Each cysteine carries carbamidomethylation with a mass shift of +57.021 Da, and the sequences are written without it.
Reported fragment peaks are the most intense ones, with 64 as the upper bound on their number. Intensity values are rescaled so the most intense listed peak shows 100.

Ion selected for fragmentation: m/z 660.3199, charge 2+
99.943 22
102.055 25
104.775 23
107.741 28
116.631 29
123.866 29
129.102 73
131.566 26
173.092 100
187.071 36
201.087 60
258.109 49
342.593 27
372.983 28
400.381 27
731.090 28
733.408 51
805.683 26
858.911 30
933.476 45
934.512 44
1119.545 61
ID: AEGEAESADIISK (confidence 90%)
Modifications: none
Error: +0.0 ppm
Intensity explained: 58%
Bond coverage: 4 of 12
Organism: Aspergillus brasiliensis
Observed mass: 1318.625 Da
Stretches of unproven order: A1-E2, A5-E6, S7-K13
Peaks accounted for: 102.06 Imm-E, 129.10 y1-18, 173.09 a2, 187.07 int(EG), 201.09 b2, 258.11 b3, 733.41 y7, 933.48 y9, 1119.55 y11

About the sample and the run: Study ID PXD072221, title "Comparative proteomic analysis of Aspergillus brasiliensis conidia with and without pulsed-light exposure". organism=Aspergillus brasiliensis CBS 101740. Sample details: strain: CBS 101740; material: conidia; treatment: pulsed light; dose: 1.24 J/cm2. Proteins were digested with trypsin. Measured on Q Exactive HF.